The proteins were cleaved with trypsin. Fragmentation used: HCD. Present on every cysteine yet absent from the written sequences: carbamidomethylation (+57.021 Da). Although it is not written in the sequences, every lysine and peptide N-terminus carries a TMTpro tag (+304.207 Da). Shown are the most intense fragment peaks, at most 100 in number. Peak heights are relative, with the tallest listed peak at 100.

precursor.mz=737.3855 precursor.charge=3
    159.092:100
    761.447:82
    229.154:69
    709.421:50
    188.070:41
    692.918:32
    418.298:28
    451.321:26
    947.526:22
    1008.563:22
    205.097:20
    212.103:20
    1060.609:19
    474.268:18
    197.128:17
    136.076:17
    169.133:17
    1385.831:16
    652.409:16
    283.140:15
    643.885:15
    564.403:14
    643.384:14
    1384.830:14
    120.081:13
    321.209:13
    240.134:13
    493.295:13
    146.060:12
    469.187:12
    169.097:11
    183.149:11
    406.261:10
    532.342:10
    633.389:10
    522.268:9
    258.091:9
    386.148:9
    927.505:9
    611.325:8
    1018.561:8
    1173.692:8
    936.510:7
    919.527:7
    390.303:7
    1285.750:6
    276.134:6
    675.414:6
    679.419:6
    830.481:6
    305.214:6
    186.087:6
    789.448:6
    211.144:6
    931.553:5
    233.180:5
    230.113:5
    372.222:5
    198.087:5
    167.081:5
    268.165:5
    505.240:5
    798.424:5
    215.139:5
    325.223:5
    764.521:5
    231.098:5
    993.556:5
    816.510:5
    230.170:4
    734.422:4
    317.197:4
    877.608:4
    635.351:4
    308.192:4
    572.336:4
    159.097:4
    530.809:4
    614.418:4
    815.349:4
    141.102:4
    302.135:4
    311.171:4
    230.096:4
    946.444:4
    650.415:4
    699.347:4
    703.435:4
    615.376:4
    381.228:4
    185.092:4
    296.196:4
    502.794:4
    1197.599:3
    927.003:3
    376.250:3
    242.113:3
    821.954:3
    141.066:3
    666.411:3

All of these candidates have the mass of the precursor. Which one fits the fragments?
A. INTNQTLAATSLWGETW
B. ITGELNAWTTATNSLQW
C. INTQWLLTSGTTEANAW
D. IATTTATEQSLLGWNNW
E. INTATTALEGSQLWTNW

The answer is C. Matched ions (b and y): 4 for A, 2 for B, 9 for C, 2 for D and 4 for E.

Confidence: very high, 99%
Interpreted peaks:
* 159.092 = W immonium
* 761.447 = b4
* 418.298 = b1
* 947.526 = b5
* 205.097 = y1
* 1060.609 = b6
* 532.342 = b2
* 633.389 = b3
* 1173.692 = b7
* 919.527 = a5
* 390.303 = a1
* 276.134 = y2
* 305.214 = whole tag
* 302.135 = internal TEA
* 615.376 = b3-18